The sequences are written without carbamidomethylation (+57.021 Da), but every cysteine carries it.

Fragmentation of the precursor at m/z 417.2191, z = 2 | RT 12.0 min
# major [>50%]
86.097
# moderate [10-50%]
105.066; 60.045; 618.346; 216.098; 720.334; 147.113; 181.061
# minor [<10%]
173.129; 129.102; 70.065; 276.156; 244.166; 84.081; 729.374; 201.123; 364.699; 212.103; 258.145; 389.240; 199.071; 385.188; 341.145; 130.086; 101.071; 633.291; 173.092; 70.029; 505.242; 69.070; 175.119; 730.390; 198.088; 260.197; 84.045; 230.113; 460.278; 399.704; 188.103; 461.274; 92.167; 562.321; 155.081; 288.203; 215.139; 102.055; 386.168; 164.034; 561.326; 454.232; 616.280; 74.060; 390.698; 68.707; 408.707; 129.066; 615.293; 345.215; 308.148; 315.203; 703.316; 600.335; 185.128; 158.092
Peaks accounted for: 86.097: L/I immonium, 60.045: a1+, 618.346: y6+, 216.098: b2+, 147.113: y1+, 129.102: y1-H2O+, 276.156: y2+, 84.081: K-NH3 immonium, 729.374: y7-NH3+, 364.699: y7-H2O++, 212.103: int(GTA-H2O), 258.145: y2-H2O+, 389.240: y3+, 199.071: b2-NH3+, 130.086: y1-NH3+, 101.071: Q immonium, 173.092: int(TA), 198.088: b2-H2O+, 84.045: E-H2O immonium, 230.113: int(GTA), 460.278: y4+, 188.103: a2+, 155.081: int(TA-H2O), 102.055: E immonium, 561.326: y5+, 74.060: T immonium, 408.707: parent-NH3++, 600.335: y6-H2O+, 185.128: int(AL)
Call: SQGTALEK, probable, 90%
Chemical formula: C34H60N10O14 | Mass error: -6.5 ppm | Backbone bonds with an ion: 6 of 7 | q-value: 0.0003 | Protein: Malate dehydrogenase, cytoplasmic (Mdh1, P14152) | Location: 111-118 | Protein's organism: Mus musculus | Measured neutral mass: 832.424 Da

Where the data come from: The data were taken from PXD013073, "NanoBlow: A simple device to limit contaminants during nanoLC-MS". In terms of species, the sample is from Mus musculus. Experimental condition: material: brain tryptic digest; dose: 100 ng peptide injected. Protease for the digest: trypsin. The measurements used Q Exactive as the mass spectrometer and HCD for fragmentation.